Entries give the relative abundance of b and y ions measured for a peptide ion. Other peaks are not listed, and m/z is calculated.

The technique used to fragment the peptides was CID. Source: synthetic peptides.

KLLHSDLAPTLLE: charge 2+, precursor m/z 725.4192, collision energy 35
261.145  3.0 "y2+"
492.329  3.0 "b4+"
538.809  4.0 "b10++"
572.329  25.0 "y5+"
595.351  46.0 "b11++"
643.366  20.0 "y6+"
651.893  100.0 "b12++"
694.388  2.0 "b6+"
807.472  7.0 "b7+"
878.509  31.0 "b8+"
958.509  2.0 "y9+"
1076.610  3.0 "b10+"
1095.568  2.0 "y10+"
1189.694  9.0 "b11+"

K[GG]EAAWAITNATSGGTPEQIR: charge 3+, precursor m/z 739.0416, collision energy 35
257.635  2.0 "b4++"
288.203  5.0 "y2+"
321.682  7.0 "y5++"
372.188  5.0 "b2+"
416.262  8.0 "y3+"
429.227  1.0 "y8++"
442.735  2.0 "b7++"
443.225  4.0 "b3+"
472.743  3.0 "y9++"
493.259  4.0 "b8++"
514.262  19.0 "b4+"
523.267  6.0 "y10++"
545.304  4.0 "y4+"
550.280  9.0 "b9++"
558.786  2.0 "y11++"
585.799  24.0 "b10++"
615.807  4.0 "y12++"
636.323  20.0 "b11++"
642.357  100.0 "y5+"
666.331  12.0 "y13++"
679.839  35.0 "b12++"
700.341  18.0 "b5+"
708.349  19.0 "b13++"
722.873  5.0 "y14++"
743.405  4.0 "y6+"
758.392  2.0 "y15++"
771.378  8.0 "b6+"
787.384  38.0 "b15++"
800.426  31.0 "y7+"
835.910  1.0 "b16++"
851.431  3.0 "y16++"
857.448  40.0 "y8+"
884.462  18.0 "b7+"
886.950  2.0 "y17++"
900.432  7.0 "b17++"
922.469  3.0 "y18++"
944.480  24.0 "y9+"
964.461  11.0 "b18++"
985.510  7.0 "b8+"
986.990  4.0 "y19++"
1021.003  19.0 "b19++"
1045.527  13.0 "y10+"
1099.553  4.0 "b9+"
1116.564  1.0 "y11+"
1170.590  6.0 "b10+"
1230.607  1.0 "y12+"
1271.638  3.0 "b11+"
1358.670  1.0 "b12+"
1573.760  2.0 "b15+"

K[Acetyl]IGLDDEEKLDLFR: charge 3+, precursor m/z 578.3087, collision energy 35
284.197  5.0 "b2+"
341.218  1.0 "b3+"
435.271  3.0 "y3+"
460.764  2.0 "y7++"
525.285  2.0 "y8++"
550.298  3.0 "y4+"
569.329  2.0 "b5+"
640.312  4.0 "y10++"
649.827  2.0 "b11++"
663.382  3.0 "y5+"
696.854  2.0 "y11++"
725.365  100.0 "y12++"
781.907  6.0 "y13++"
791.477  1.0 "y6+"

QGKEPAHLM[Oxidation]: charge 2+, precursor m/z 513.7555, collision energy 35
279.137  25.0 "y2+"
421.215  50.0 "y7++"
431.233  25.0 "b8++"
584.286  100.0 "y5+"
713.329  25.0 "y6+"

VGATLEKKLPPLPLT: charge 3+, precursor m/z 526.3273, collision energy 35
330.202  8.0 "y3+"
414.253  2.0 "b8++"
439.789  3.0 "y8++"
442.266  2.0 "b5+"
443.286  2.0 "y4+"
470.795  10.0 "b9++"
503.837  2.0 "y9++"
519.321  2.0 "b10++"
567.848  2.0 "b11++"
568.358  1.0 "y10++"
571.309  1.0 "b6+"
624.900  69.0 "y11++"
637.392  2.0 "y6+"
672.916  10.0 "b13++"
675.424  3.0 "y12++"
710.942  5.0 "y13++"
729.458  100.0 "b14++"
739.453  17.0 "y14++"
827.499  1.0 "b8+"
940.583  2.0 "b9+"

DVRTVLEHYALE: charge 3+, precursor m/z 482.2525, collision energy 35
148.060  5.0 "y1+"
261.145  3.0 "y2+"
437.719  1.0 "y7++"
571.320  1.0 "b5+"
592.807  18.0 "b10++"
649.349  100.0 "b11++"

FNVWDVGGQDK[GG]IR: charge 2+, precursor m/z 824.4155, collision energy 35
262.119  12.0 "b2+"
288.203  3.0 "y2+"
361.187  11.0 "b3+"
415.728  1.0 "y6++"
493.773  2.0 "y8++"
530.341  15.0 "y3+"
547.266  8.0 "b4+"
551.286  2.0 "y9++"
644.326  25.0 "y10++"
645.368  21.0 "y4+"
662.293  13.0 "b5+"
693.860  24.0 "y11++"
750.881  4.0 "y12++"
761.362  20.0 "b6+"
773.426  9.0 "y5+"
830.448  15.0 "y6+"
875.405  2.0 "b8+"
887.469  100.0 "y7+"
986.538  40.0 "y8+"
1003.463  4.0 "b9+"
1101.565  42.0 "y9+"
1118.490  4.0 "b10+"
1287.644  28.0 "y10+"
1360.628  3.0 "b11+"
1386.712  3.0 "y11+"
1473.712  8.0 "b12+"

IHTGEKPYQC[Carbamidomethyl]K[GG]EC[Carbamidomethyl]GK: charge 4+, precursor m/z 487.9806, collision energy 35
204.134  4.0 "y2+"
222.790  2.0 "b6+++"
251.150  26.0 "b2+"
333.682  2.0 "b6++"
352.198  4.0 "b3+"
364.165  14.0 "y3+"
368.176  2.0 "y5++"
409.219  4.0 "b4+"
428.522  19.0 "y9+++"
448.192  7.0 "y6++"
463.740  3.0 "b8++"
471.220  3.0 "y10+++"
493.208  10.0 "y4+"
514.234  2.0 "y11+++"
527.769  4.0 "b9++"
529.252  8.0 "b12+++"
533.241  7.0 "y12+++"
538.262  5.0 "b5+"
566.924  100.0 "y13+++"
582.596  3.0 "b13+++"
593.753  6.0 "y8++"
601.603  2.0 "b14+++"
612.610  72.0 "y14+++"
642.279  19.0 "y9++"
666.357  3.0 "b6+"
706.326  2.0 "y10++"
735.345  4.0 "y5+"
770.848  2.0 "y11++"
793.375  5.0 "b12++"
799.359  2.0 "y12++"
895.376  2.0 "y6+"